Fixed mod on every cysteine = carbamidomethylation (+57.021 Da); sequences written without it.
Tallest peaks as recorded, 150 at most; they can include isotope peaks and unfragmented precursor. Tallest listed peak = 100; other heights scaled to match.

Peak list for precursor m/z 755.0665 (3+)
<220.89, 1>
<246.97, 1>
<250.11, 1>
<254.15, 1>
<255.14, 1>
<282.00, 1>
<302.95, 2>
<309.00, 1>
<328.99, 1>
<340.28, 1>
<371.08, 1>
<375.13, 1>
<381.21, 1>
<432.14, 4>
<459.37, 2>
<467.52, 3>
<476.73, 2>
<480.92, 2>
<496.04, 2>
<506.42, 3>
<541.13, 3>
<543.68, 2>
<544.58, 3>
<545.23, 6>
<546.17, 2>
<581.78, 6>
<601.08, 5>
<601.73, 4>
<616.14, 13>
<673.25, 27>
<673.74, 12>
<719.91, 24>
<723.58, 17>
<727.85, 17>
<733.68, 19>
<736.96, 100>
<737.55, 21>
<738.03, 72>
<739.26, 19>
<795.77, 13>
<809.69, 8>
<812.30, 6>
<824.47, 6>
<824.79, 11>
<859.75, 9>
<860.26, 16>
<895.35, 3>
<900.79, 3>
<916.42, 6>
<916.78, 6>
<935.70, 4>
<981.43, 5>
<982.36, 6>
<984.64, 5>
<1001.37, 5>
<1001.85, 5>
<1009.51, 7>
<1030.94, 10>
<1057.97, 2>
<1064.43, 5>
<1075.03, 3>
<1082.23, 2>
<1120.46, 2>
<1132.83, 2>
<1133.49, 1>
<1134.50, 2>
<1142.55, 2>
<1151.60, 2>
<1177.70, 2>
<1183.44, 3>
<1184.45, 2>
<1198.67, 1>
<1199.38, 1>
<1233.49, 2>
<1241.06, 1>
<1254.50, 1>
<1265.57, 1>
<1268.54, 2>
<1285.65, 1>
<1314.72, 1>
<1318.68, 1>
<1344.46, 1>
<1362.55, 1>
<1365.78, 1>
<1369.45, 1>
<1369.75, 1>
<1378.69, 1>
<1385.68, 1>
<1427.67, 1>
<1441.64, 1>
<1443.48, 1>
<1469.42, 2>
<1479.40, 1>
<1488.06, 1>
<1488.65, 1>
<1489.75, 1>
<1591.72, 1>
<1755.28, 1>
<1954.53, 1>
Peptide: M[Oxidation]DLVDVLHFIFMLGALEVGK, very likely
PTMs: oxidation on M1
Monoisotopic mass: 2262.1792 Da
Precursor mass error: -0.7 ppm
Matched intensity: 24%
Measured neutral mass: 2262.178 Da
Assignments: 432.14 [y4], 545.23 [y5], 616.14 [y6], 673.25 [y7], 459.37 [y9^2], 1064.43 [y10], 895.35 [y16^2], 1001.37 [y18^2], 543.68 [b9^2], 673.74 [b11^2], 795.77 [b13^2], 824.79 [b14^2], 860.26 [b15^2], 916.42 [b16^2], 981.43 [b17^2], 1030.94 [b18^2], 546.17 [y5 iso1]

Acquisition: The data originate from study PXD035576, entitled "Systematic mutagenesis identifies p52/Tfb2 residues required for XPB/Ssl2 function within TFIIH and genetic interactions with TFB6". The sample originates from Saccharomyces cerevisiae. The sample: material: Rad3-protein A immunoprecipitate (TFIIH) from whole-cell extract; medium: CSM minus leucine; extract: IgG pull-down, TEV elution, trypsin digest. Protein digestion was performed with trypsin. MS instrument: Orbitrap Eclipse. Expect fragment mass errors of up to 0.5 m/z.